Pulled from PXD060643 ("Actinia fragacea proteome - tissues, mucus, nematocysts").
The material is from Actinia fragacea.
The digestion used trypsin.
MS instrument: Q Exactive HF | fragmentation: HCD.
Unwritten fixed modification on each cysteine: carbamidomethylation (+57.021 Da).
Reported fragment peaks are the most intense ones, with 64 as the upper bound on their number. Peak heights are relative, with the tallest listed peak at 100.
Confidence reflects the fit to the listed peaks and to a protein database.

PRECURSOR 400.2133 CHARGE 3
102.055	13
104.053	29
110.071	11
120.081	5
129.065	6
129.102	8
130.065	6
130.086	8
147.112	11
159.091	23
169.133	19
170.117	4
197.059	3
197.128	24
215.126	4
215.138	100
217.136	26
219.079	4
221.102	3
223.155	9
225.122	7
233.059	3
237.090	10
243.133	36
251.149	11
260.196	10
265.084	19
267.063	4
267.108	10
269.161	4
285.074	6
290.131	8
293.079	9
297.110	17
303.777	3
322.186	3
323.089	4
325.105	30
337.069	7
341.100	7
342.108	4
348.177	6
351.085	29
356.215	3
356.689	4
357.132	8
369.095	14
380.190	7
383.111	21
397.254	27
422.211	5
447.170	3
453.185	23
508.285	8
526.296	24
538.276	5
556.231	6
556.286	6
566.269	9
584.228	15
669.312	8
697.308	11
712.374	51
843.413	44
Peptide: IEIMWEHIK, 99%
Mods: none | Backbone bonds with an ion: 7 of 8 | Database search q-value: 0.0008 | Protein match: Metalloendopeptidase (LOC116294079, A0A6P8HM97) | Neutral mass: 1197.618 Da | Order not fixed by the main ion series: I1-E2
Assignments: 147.112 (y(1)), 260.196 (y(2)), 397.254 (y(3)), 526.296 (y(4)), 712.374 (y(5)), 356.689 (y(5) 2+), 843.413 (y(6)), 422.211 (y(6) 2+), 243.133 (b(2)), 356.215 (b(3)), 129.102 (y(1)-H2O), 130.086 (y(1)-NH3), 508.285 (y(4)-H2O), 348.177 (y(5)-NH3 2+), 225.122 (b(2)-H2O), 215.138 (a(2)), 223.155 (internal-HI-CO), 251.149 (internal-HI), 267.108 (internal-EH), 380.190 (internal-EHI), 447.170 (internal-MWE), 453.185 (internal-WEH), 566.269 (internal-WEHI), 584.228 (internal-MWEH), 102.055 (Imm-E), 104.053 (Imm-M), 110.071 (Imm-H), 159.091 (Imm-W)